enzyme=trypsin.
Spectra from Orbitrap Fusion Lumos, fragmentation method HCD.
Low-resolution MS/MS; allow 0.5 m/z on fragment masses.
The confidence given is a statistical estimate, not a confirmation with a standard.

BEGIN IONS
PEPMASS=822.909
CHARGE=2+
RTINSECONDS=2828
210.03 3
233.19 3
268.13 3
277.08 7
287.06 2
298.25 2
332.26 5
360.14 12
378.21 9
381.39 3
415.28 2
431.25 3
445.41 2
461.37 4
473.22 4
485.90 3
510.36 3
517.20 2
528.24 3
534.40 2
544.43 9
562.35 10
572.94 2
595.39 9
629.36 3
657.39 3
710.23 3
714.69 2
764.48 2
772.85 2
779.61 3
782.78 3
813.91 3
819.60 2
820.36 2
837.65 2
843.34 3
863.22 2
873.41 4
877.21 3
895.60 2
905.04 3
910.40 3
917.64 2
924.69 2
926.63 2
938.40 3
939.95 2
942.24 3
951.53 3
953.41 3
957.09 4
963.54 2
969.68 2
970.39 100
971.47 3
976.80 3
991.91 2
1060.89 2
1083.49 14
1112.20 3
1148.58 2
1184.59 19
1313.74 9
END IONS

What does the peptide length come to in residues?
13 residues long.

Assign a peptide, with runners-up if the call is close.
AIFETLPYDFC(cam)LR
Probability: 99%

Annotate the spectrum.
332.26 (b3), 431.25 (y3-NH3), 461.37 (b4), 485.90 (y7^2), 534.40 (a5), 544.43 (b5-H2O), 562.35 (b5), 595.39 (y4), 813.91 (parent-H2O^2), 873.41 (y6), 953.41 (y7-NH3), 970.39 (y7), 971.47 (y7+i), 1083.49 (y8), 1184.59 (y9), 1313.74 (y10)